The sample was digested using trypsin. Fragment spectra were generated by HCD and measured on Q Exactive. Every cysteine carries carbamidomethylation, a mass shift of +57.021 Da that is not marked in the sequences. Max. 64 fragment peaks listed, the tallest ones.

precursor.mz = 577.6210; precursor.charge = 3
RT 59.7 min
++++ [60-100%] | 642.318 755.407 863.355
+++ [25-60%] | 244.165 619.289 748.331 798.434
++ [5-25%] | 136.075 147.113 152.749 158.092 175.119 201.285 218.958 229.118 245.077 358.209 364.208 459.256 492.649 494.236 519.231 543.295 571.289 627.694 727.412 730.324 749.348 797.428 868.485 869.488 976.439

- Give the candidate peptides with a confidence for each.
    DGRLEALLDECTNPK (confidence 99%)

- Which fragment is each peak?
  755.407 [b7]; 642.318 [b6]; 863.355 [y7]; 244.165 [y2]; 619.289 [y5]; 748.331 [y6]; 727.412 [a7]; 976.439 [y8]; 229.118 [int(LD)]; 869.488 [b8 M+1]; 868.485 [b8]; 730.324 [y6-H2O]; 245.077 [int(DE)]; 459.256 [y4]; 571.289 [b5]; 147.113 [y1]; 358.209 [y3]

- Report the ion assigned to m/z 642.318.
  The peak at m/z 642.318 belongs to b6, i.e. the first 6 residues (DGRLEA), charge 1+.

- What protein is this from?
  Divergent protein kinase domain 2A (Dipk2a, Q3USZ8), residues 392 to 406.